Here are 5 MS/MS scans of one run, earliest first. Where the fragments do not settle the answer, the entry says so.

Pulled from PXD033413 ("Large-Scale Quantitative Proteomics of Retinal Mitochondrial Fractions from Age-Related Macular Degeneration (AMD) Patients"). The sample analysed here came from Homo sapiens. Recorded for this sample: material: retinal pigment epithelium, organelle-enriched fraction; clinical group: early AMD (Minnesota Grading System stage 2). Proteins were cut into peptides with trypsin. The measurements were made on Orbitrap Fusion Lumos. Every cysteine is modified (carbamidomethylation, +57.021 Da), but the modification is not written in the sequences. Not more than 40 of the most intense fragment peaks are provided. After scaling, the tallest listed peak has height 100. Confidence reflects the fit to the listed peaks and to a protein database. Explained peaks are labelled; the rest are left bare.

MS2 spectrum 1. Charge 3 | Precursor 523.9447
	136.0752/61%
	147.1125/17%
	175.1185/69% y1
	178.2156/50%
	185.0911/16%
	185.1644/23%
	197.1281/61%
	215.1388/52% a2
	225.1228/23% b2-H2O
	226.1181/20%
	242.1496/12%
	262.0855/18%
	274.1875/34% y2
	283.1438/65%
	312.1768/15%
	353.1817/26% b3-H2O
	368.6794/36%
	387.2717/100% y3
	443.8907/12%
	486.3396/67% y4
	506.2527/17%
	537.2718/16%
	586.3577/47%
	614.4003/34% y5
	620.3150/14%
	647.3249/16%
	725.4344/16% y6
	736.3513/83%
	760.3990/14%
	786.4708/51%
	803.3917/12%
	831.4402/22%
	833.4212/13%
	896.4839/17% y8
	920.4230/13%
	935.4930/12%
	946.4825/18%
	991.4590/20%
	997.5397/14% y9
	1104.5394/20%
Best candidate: EIQTTTGNQ(-nh3)QVLVR, possible, 40%; EIQTTTGN(-nh3)QQVLVR, unlikely, 35%
Localization is not certain.
Measured neutral mass: 1568.812 Da

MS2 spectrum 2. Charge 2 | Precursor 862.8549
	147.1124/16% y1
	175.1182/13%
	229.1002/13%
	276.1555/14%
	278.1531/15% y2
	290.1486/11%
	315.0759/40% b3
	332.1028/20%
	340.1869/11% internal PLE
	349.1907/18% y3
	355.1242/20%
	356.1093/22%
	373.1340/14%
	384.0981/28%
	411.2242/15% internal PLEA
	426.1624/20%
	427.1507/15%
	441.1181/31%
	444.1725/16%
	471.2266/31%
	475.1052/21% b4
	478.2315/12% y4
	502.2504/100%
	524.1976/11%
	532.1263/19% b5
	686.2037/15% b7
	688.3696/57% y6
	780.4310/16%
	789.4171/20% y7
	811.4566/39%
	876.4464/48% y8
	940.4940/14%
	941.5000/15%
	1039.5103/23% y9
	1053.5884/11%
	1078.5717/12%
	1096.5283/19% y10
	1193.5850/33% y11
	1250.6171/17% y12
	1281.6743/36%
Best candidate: CGN(-nh3)CGPGYSTPLEAMK, likely, 75%
Measured neutral mass: 1723.695 Da

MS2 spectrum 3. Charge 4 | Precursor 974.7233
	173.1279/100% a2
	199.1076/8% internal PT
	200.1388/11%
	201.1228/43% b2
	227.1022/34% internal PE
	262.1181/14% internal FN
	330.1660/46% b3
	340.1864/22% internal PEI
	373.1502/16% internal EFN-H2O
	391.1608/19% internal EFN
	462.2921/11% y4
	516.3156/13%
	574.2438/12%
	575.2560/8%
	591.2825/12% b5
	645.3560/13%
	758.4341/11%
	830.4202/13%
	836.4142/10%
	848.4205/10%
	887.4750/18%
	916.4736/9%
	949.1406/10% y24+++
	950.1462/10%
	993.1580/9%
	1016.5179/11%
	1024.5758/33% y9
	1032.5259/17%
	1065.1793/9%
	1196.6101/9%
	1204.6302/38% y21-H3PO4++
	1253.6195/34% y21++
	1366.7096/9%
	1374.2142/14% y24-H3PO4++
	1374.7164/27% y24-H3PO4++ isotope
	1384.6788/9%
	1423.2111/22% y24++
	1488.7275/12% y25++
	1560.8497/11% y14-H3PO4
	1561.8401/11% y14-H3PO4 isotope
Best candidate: TVEFNLTDMPEIPENHLKEPLEQS(ph)PTNIHTTLK, likely, 80%
Measured neutral mass: 3894.864 Da

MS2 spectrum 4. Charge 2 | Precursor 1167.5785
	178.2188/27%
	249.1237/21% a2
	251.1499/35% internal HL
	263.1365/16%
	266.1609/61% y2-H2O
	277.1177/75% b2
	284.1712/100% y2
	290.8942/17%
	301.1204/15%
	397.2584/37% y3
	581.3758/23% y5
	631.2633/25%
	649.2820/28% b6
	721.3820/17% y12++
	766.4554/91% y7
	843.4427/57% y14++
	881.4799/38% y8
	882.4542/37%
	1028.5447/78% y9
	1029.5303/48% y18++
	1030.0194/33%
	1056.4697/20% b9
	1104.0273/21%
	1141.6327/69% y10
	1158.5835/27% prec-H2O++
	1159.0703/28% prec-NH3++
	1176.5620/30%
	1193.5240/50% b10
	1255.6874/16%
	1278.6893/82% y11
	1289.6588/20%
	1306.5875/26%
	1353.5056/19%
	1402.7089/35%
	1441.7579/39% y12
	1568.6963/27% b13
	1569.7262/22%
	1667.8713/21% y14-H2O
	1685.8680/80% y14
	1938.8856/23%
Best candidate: FEVGSEPFYHLFDGQALLHK, confident, 99%
Modified residues: none | Error: -2.4 ppm | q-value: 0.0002 | Protein's organism: Homo sapiens | Measured neutral mass: 2333.142 Da | Specificity: one end was not made by the enzyme

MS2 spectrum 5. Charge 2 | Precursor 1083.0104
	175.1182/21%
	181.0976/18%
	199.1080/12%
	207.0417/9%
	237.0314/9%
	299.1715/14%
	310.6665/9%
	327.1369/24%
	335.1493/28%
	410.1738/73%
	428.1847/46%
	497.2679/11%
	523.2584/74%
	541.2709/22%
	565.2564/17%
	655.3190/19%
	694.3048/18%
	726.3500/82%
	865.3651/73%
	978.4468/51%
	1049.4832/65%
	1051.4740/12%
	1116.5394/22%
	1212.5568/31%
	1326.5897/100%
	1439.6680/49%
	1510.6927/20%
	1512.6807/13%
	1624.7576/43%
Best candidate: unknown
Measured neutral mass: 2164.006 Da